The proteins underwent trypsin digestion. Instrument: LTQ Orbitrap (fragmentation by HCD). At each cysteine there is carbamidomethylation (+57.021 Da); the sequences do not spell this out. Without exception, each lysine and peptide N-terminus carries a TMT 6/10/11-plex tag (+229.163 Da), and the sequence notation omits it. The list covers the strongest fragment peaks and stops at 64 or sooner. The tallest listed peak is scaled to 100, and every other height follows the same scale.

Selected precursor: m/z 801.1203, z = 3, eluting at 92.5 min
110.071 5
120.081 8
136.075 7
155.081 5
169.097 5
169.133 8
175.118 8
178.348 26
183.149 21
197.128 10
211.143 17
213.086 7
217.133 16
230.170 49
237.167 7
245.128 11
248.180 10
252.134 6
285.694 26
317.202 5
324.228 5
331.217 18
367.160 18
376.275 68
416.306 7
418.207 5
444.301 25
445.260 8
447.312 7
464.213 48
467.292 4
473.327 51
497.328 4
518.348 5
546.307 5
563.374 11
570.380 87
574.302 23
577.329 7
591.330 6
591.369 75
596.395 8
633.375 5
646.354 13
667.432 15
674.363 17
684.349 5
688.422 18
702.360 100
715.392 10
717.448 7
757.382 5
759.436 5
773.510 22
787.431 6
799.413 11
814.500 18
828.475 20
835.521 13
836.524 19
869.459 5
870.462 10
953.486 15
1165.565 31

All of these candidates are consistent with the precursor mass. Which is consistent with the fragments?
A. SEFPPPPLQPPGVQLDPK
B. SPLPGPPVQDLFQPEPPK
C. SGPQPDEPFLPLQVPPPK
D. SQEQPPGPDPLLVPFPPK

Choice D, SQEQPPGPDPLLVPFPPK.

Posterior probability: 0.99
Ion assignments: b4 = 702.360 | y3 = 570.380 | y1 = 376.275 | y2 = 473.327 | tag ion = 230.170 | internal PPGPD = 464.213 | b9 = 1165.565 | y3++ = 285.694 | b3 = 574.302 | internal PL-CO = 183.149 | internal PGPD = 367.160 | y5 = 814.500 | a4 = 674.363 | internal PL = 211.143 | internal PF-CO = 217.133 | b7 = 953.486 | b5 = 799.413 | internal PF = 245.128 | internal VP = 197.128 | imm F = 120.081 | internal VP-CO = 169.133 | b2 = 445.260 | y4 = 717.448 | y2++ = 237.167 | internal PD = 213.086 | internal PPG = 252.134 | b4-H2O = 684.349 | internal PLL = 324.228 | a3 = 546.307 | internal PG = 155.081 | b1 = 317.202